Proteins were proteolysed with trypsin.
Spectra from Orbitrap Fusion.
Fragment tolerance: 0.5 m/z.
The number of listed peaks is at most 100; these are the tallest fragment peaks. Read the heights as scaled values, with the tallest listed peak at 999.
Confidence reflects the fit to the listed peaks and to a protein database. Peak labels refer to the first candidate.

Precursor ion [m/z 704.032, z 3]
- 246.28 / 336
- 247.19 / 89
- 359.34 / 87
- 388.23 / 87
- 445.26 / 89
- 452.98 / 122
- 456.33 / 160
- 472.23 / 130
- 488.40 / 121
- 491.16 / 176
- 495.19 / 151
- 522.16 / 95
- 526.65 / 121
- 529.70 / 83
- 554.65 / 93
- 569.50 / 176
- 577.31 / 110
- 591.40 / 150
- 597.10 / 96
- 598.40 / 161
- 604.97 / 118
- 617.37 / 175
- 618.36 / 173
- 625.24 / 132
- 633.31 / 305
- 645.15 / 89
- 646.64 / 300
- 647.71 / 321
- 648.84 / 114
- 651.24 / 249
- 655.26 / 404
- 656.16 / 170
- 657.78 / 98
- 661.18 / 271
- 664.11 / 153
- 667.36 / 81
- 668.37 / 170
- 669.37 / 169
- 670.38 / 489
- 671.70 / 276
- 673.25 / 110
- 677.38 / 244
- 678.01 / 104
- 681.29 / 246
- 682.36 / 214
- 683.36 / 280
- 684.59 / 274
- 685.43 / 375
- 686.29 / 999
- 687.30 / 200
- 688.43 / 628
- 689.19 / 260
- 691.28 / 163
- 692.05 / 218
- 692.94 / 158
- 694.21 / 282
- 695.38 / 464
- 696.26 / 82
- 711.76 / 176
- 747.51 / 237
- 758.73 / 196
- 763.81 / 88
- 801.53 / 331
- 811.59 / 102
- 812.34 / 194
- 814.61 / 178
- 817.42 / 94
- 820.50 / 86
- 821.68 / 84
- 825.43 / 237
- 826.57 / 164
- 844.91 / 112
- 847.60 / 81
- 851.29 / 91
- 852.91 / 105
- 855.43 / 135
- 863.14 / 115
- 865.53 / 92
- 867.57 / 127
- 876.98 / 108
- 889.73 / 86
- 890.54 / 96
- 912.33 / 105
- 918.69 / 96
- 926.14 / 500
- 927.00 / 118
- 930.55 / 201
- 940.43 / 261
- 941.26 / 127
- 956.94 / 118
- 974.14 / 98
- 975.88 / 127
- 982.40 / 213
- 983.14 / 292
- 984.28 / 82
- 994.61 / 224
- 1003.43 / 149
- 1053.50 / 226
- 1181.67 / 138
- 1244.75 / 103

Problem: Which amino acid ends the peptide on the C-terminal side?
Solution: That is lysine (K).

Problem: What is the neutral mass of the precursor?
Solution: 2109.074 Da, where the mass equals 3 times (m/z − 1.00728).

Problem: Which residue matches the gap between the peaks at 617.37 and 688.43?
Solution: Between the peaks lies a gap of 71.06, matching alanine (A), for which the residue mass is 71.04.

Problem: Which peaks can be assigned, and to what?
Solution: 359.34 is y3 +VIK, 488.40 is y4 +E, 617.37 is y5 +E, 688.43 is y6 +A, 801.53 is y7 +L, 825.43 is b7, 940.43 is b8 +D, 1053.50 is b9 +L, 1181.67 is b10 +Q, 591.40 is b10(2+), 655.26 is b11(2+) +Q, 747.51 is b13(2+) +LA, 695.38 is b6-NH3, 696.26 is b6-NH3+i, 941.26 is b8+i

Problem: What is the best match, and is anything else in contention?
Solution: [Acetyl]-AFHAQDIDLQQLAEEVIK - 0.99

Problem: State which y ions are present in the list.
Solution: y3, y4, y5, y6 and y7.

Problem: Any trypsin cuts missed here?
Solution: None present.